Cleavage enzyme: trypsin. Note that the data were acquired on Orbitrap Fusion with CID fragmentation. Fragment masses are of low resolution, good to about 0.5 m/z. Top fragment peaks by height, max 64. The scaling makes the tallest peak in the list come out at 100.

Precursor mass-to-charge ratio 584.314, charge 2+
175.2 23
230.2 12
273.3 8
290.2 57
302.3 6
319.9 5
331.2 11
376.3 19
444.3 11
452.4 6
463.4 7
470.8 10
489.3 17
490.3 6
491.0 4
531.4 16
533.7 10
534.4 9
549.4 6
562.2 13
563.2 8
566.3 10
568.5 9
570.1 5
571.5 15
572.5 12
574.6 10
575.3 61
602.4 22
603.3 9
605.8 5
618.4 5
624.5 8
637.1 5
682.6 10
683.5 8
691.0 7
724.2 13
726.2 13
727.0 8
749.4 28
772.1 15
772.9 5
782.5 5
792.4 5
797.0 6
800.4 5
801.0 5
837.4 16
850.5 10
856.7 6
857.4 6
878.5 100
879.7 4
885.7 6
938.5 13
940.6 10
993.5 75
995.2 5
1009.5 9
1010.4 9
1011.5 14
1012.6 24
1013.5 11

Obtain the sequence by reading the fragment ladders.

Charge 2+ and m/z 584.314 put the neutral mass of the precursor at 1166.613 Da.

With water plus a proton (19.018) as the starting point, the y ladder from the C-terminus reads:
y1 175.2: +156.2 = R
y2 290.2: +115.0 = D
y4 566.3: +276.1 = a mass that would fit E + F, or E + M(+15.99), or L/I + Y
y6 724.2: +157.9 = a mass that would fit A + S, or G + T
y7 837.4: +113.2 = L/I
The last y ion falls 330.2 short of MH+, which corresponds to T with the terminal +229.16

b ladder, starting at 1.007 for a proton, read from the N-terminus:
b1 331.2: +330.2 = T with the terminal +229.16
b2 444.3: +113.1 = L/I
b3 531.4: +87.1 = S
b4 602.4: +71.0 = A
b5 749.4: +147.0 = F
b6 878.5: +129.1 = E
b7 993.5: +115.0 = D
Interval from the last b ion to the full peptide (MH+ less H2O): 156.1 = R

Record: peptide [TMT6plex]-TLSAFEDR, matched; mass 1166.613 Da, calculated. The ladders do not distinguish L from I.

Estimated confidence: 0.99
Fragment matches: {"878.5": "b6", "993.5": "b7", "575.3": "parent-H2O²⁺", "290.2": "y2", "749.4": "b5", "175.2": "y1", "602.4": "b4", "837.4": "y7", "531.4": "b3", "724.2": "y6", "331.2": "b1", "444.3": "b2", "566.3": "y4", "850.5": "a6", "603.3": "b4 13C"}